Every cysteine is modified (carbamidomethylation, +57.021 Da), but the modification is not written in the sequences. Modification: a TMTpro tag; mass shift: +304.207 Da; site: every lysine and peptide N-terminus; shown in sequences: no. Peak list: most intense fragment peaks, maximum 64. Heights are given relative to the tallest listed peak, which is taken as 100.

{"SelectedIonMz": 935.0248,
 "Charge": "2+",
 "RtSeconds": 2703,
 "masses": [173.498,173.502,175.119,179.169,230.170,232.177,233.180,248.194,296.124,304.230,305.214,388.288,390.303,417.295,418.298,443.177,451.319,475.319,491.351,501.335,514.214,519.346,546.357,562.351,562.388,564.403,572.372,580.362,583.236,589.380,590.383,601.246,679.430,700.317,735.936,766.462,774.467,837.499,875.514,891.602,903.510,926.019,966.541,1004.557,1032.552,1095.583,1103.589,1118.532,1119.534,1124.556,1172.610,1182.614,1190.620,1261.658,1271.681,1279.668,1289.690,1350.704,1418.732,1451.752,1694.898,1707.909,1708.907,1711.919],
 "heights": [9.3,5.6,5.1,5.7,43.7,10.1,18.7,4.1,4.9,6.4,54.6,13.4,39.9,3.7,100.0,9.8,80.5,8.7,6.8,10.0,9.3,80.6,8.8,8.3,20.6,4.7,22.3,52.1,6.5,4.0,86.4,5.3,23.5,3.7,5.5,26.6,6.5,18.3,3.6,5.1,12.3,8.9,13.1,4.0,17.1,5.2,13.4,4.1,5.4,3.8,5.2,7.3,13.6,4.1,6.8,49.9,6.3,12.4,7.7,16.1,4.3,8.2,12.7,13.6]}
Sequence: LTAPSEEASVEK (99%)
Calculated mass: 1868.0388 Da; Error: -2.0 ppm; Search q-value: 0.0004; Source protein: Protein phosphatase 1 regulatory subunit 16A (Ppp1r16a, A6HSC4); Position in protein: 507-518; Neutral mass: 1868.035 Da; Residues the ladder does not order: none
Peak identities: tag ion 305.214 | a1 390.303 | b1 418.298 | int. PSEE 443.177 | y1 451.319 | a2 491.351 | b2-H2O 501.335 | int. PSEEA 514.214 | b2 519.346 | y2-H2O 562.351 | a3 562.388 | b3-H2O 572.372 | y2 580.362 | b3 590.383 | int. PSEEAS 601.246 | y3 679.430 | y4 766.462 | b5 774.467 | y5 837.499 | a6 875.514 | b6 903.510 | p-H2O 2+ 926.019 | y6 966.541 | a7 1004.557 | b7 1032.552 | y7 1095.583 | b8 1103.589 | b9-H2O 1172.610 | y8 1182.614 | b9 1190.620 | y9-H2O 1261.658 | b10-H2O 1271.681 | y9 1279.668 | b10 1289.690 | y10 1350.704 | b11 1418.732 | y11 1451.752

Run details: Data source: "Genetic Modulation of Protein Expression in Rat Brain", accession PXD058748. The material is from Rattus norvegicus. Sample details: material: whole brain. The protease used was trypsin. Mass spectrometer: Orbitrap Fusion. Fragmentation method: HCD.